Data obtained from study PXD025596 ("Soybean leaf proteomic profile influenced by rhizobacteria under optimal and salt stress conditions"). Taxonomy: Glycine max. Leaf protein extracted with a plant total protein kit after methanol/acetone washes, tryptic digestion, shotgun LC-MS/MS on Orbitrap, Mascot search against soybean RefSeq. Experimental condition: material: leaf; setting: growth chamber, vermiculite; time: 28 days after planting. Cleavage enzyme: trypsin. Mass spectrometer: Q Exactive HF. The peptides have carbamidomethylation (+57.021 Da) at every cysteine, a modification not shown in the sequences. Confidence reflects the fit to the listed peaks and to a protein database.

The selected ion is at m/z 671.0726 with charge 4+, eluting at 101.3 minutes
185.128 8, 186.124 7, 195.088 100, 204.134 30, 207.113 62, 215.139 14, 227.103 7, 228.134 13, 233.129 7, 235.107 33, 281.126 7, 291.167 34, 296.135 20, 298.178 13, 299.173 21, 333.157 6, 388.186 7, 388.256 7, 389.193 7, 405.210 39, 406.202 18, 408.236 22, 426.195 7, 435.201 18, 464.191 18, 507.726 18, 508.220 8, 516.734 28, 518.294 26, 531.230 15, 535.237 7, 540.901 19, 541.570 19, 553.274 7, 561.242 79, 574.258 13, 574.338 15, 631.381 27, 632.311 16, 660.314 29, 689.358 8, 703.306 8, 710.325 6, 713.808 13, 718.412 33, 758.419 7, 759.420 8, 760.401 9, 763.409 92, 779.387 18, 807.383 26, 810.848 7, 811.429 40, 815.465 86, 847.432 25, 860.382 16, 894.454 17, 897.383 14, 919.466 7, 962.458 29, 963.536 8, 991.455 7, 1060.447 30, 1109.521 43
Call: GHTDKDGWYPPGHGDVFPSLLNSGK
Posterior probability: 99%
PTMs: none; Error: -2.1 ppm; Explained intensity: 48%; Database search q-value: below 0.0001; Source protein: UTP--glucose-1-phosphate uridylyltransferase (LOC100790112, I1MBR7); Location: 180-204; Organism: Glycine max; Precursor neutral mass: 2680.261 Da; Stretches of unproven order: G1-H2, D4-W8, P10-D15, G24-K25
Peaks accounted for:
185.128 8 <?>, 186.124 7 <y2-H2O>, 195.088 100 <b2>, 204.134 30 <y2>, 207.113 62 <?>, 215.139 14 <?>, 227.103 7 <?>, 228.134 13 <?>, 233.129 7 <?>, 235.107 33 <?>, 281.126 7 <?>, 291.167 34 <y3>, 296.135 20 <b3>, 298.178 13 <int. PSL>, 299.173 21 <?>, 333.157 6 <?>, 388.186 7 <y4-NH3>, 388.256 7 <?>, 389.193 7 <int. PPGH>, 405.210 39 <y4>, 406.202 18 <?>, 408.236 22 <y8^2>, 426.195 7 <?>, 435.201 18 <?>, 464.191 18 <int. PGHGD>, 507.726 18 <?>, 508.220 8 <?>, 516.734 28 <?>, 518.294 26 <y5>, 531.230 15 <?>, 535.237 7 <?>, 540.901 19 <b15^3>, 541.570 19 <?>, 553.274 7 <?>, 561.242 79 <int. PPGHGD>, 574.258 13 <?>, 574.338 15 <?>, 631.381 27 <y6>, 632.311 16 <?>, 660.314 29 <?>, 689.358 8 <?>, 703.306 8 <?>, 710.325 6 <?>, 713.808 13 <?>, 718.412 33 <y7>, 758.419 7 <?>, 759.420 8 <?>, 760.401 9 <?>, 763.409 92 <?>, 779.387 18 <?>, 807.383 26 <?>, 810.848 7 <b15^2>, 811.429 40 <y16^2>, 815.465 86 <y8>, 847.432 25 <?>, 860.382 16 <b16^2>, 894.454 17 <?>, 897.383 14 <b8>, 919.466 7 <?>, 962.458 29 <?>, 963.536 8 <?>, 991.455 7 <?>, 1060.447 30 <b9>, 1109.521 43 <?>